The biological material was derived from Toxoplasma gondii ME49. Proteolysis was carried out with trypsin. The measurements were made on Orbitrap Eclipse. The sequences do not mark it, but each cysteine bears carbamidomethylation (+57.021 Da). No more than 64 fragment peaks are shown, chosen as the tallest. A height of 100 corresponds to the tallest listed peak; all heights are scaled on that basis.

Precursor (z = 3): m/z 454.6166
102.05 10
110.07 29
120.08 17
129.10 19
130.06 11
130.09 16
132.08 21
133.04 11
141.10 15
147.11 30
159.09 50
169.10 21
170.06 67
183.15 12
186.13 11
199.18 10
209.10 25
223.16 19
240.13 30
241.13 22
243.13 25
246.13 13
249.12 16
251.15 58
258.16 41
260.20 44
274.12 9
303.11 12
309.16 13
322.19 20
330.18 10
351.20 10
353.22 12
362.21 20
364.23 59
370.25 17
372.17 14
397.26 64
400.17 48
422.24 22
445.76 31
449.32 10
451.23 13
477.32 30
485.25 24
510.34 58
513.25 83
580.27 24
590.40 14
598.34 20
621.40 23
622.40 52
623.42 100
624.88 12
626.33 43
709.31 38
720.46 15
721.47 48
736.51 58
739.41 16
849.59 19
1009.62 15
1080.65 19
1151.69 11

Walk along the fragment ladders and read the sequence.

The precursor's neutral mass is 1360.828 Da, given m/z 454.6166 and charge 3+.

y series | from C-terminus | start H2O + H+ (19.018):
y1 147.11: +128.09 = K
y2 260.20: +113.09 = L/I
y3 397.26: +137.06 = H
y4 510.34: +113.08 = L/I
y5 623.42: +113.08 = L/I
y6 736.51: +113.09 = L/I
y7 849.59: +113.08 = L/I
y8 1009.62: +160.03 = C(+57.02)
y9 1080.65: +71.03 = A
y10 1151.69: +71.04 = A
MH+ exceeds the last y ion by 210.15, corresponding to possibly L/I + P

b series | from N-terminus | start H+ (1.007):
b? 353.22: +352.21 = an unread stretch
b? 513.25: +160.03 = C(+57.02)
b? 626.33: +113.08 = L/I
b? 739.41: +113.08 = L/I

Result: (210.15 Da)AACLLLLHLK, incomplete where a mass is shown. Any L could be I.

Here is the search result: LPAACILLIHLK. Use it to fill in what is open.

210.15: LP, 210.137 by calculation
Whole peptide: calculated 1360.826 Da, measured 1360.828.

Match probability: 99%
Fragment ions: 110.07 = Imm-H, 129.10 = y1-H2O, 130.09 = y1-NH3, 133.04 = Imm-C(cam), 147.11 = y1, 183.15 = a2, 240.13 = int(PAA), 260.20 = y2, 303.11 = int(AAC), 353.22 = b4, 364.23 = int(LIH), 397.26 = y3, 400.17 = int(PAAC), 477.32 = int(LLIH), 485.25 = a5, 510.34 = y4, 513.25 = b5, 598.34 = a6, 623.42 = y5, 624.88 = y11++, 626.33 = b6, 736.51 = y6, 739.41 = b7, 849.59 = y7, 1009.62 = y8, 1080.65 = y9, 1151.69 = y10